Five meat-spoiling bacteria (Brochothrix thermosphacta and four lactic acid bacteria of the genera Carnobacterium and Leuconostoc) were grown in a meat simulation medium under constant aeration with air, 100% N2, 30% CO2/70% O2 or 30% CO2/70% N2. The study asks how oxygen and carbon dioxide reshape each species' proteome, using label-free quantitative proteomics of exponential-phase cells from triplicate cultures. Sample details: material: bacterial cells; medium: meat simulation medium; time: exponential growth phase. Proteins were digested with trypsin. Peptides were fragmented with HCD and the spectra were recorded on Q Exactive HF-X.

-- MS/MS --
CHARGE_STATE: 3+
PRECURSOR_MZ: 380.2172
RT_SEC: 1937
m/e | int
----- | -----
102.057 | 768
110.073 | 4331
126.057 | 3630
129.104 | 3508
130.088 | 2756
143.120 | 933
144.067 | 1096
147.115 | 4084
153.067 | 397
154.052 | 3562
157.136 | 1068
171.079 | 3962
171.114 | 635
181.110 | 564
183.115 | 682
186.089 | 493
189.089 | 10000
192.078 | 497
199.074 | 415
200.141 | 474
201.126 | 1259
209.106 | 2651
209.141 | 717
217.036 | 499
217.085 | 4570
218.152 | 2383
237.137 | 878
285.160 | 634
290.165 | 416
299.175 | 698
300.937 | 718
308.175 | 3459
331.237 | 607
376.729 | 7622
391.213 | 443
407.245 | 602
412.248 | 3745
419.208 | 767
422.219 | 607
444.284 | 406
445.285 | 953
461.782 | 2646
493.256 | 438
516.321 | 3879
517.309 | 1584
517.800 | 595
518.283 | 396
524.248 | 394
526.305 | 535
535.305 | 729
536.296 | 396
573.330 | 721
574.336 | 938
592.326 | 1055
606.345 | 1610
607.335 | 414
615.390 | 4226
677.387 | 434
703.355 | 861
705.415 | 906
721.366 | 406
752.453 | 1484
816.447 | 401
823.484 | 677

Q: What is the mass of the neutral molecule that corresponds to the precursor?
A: By the relation M = (m/z − 1.00728) × 3, M is 1137.630 Da.

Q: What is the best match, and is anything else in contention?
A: SEVAHVANLAK
Match probability: 99%

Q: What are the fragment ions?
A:
102.057,E immonium
110.073,H immonium
129.104,y1-H2O
130.088,y1-NH3
143.120,int VA-CO
147.115,y1
171.114,int VA
181.110,int AH-CO
186.089,int AN
189.089,a2
199.074,b2-H2O
200.141,y2-H2O
201.126,y2-NH3
209.106,int AH
209.141,int HV-CO
217.085,b2
218.152,y2
237.137,int HV
285.160,int VAN
299.175,int ANL
308.175,int VAH
331.237,y3
376.729,y7^2+
407.245,int VAHV
412.248,y8^2+
422.219,int HVAN
445.285,y4
461.782,y9^2+
516.321,y5
524.248,b5
526.305,y10^2+
615.390,y6
752.453,y7
823.484,y8

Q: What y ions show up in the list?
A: y1, y2, y3, y4, y5, y6, y7, y8, y9 and y10.